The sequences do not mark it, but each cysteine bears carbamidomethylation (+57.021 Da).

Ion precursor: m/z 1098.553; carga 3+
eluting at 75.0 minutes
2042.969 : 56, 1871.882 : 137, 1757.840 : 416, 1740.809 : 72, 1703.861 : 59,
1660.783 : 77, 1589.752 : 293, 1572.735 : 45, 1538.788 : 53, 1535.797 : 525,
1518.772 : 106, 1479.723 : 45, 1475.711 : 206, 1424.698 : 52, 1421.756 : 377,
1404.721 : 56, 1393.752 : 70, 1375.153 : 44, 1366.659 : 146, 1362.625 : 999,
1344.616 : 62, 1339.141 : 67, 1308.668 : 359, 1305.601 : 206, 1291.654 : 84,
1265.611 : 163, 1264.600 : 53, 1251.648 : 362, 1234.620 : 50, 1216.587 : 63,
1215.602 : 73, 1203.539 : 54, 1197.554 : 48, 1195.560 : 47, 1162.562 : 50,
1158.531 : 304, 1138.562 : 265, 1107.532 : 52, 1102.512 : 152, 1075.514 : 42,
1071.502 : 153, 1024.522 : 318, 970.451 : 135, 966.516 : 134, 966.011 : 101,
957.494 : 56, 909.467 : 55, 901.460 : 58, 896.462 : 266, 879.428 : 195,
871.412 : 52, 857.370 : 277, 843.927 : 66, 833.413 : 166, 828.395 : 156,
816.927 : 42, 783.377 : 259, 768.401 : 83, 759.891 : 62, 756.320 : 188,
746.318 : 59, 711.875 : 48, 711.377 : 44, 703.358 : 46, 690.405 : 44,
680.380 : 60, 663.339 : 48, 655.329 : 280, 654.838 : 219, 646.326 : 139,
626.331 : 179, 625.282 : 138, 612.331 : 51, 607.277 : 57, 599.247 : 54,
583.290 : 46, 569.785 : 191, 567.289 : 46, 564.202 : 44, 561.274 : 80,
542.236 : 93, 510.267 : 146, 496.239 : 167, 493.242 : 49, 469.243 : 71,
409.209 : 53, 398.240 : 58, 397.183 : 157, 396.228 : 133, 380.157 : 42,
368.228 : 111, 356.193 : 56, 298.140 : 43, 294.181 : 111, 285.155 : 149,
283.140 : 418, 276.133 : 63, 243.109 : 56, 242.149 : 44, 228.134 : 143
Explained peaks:
228.134: NL internal
242.149: LQ internal
243.109: QN internal
276.133: b2
283.140: NPA internal
285.155: NLG internal
294.181: y2
356.193: LQN internal
397.183: NPAN internal
398.240: NLGI internal
409.209: y3
496.239: y4
542.236: b4
561.274: b9-17^2
569.785: b9^2
607.277: y5-18
625.282: y5
626.331: b10^2
646.326: b11-17^2
654.838: b11^2
711.377: b12^2
711.875: b12^2 isotope
756.320: y6
759.891: b13-17^2
768.401: b13^2
783.377: b6
816.927: b14^2
843.927: b15-17^2
857.370: y7
879.428: y16^2
896.462: b7
909.467: b16^2
957.494: b17-17^2
966.011: b17^2
966.516: b17^2 isotope
970.451: y8
1024.522: b8
1071.502: y9
1138.562: b9
1158.531: y10
1234.620: b10-17
1251.648: b10
1305.601: y11
1308.668: b11
1344.616: y12-18
1362.625: y12
1393.752: a12
1404.721: b12-17
1421.756: b12
1475.711: y13
1518.772: b13-17
1535.797: b13
1572.735: y14-17
1589.752: y14
1660.783: y15
1740.809: y16-17
1757.840: y16
1871.882: y17
Top hit: FQEHLQLQNLGINPANIGFSTLTMESDKF as its M+1 isotope (very likely, 90%)
Modified residues: none | Formula: C147H226N38O46S | Calculated mass: 3291.6234 Da | Cleavages seen: 24 of 28 | Organism: Homo sapiens | Order taken from the database: F1-Q2, E3-H4, L5-Q6, K28-F29

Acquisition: Sample origin: Homo sapiens. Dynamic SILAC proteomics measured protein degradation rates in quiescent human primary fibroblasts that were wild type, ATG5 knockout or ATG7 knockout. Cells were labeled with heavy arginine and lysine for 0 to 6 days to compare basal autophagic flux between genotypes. Recorded for this sample: strain: HCA2-hTert; material: primary fibroblasts; genotype: ATG5 knockout; treatment: heavy SILAC labeling (13C6 Arg, 13C6 Lys); time: 4 days of labeling; medium: SILAC MEM with 15% dialyzed FBS; setting: confluent quiescent culture; fraction: 7. Fragmentation method: HCD.